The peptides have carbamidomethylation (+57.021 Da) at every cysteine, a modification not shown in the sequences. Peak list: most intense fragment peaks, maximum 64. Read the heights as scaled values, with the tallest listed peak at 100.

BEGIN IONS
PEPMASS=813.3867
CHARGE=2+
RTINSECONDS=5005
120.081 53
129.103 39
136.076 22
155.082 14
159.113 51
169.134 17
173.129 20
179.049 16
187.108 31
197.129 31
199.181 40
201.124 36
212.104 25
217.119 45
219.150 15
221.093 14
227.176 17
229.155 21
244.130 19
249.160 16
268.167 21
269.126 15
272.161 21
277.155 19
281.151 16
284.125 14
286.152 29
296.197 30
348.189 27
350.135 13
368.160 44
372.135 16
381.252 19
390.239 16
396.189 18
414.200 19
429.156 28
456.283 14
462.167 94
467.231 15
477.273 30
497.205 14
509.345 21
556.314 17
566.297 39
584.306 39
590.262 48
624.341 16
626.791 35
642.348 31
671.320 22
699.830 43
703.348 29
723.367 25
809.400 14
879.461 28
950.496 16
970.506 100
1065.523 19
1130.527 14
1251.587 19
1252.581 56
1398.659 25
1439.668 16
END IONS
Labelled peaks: y3 +SNK at 348.189 | y6 +FDI at 723.367 | y8 +GV at 879.461 | y9 +A at 950.496 | y10 +D at 1065.523 | y12 +GE at 1251.587 | y14 +ST at 1439.668 | b2 +SV at 187.108 | y1-18 at 129.103 | y2-17 at 244.130 | b5-18 at 414.200 | a2 at 159.113 | Imm-F at 120.081
Sequence: SVSTGEDAGVFDISNK
Confidence: 0.90
PTMs: none
Chemical formula: C68H108N18O28
Calculated mass: 1624.7580 Da
Intensity explained: 21%
Bond coverage: 7 of 15
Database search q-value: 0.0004
Neutral mass: 1624.759 Da
Order taken from the database: S1-V2, S3-T4, G5-E6, G9-V10, F11-I13, S14-K16

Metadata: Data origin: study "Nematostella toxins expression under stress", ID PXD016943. The sample originates from Nematostella vectensis. Experimental condition: material: whole polyps (3 females pooled); strain: North Carolina population; treatment: control (20 °C, normal conditions). Cleaved with trypsin. Measured on Q Exactive (HCD).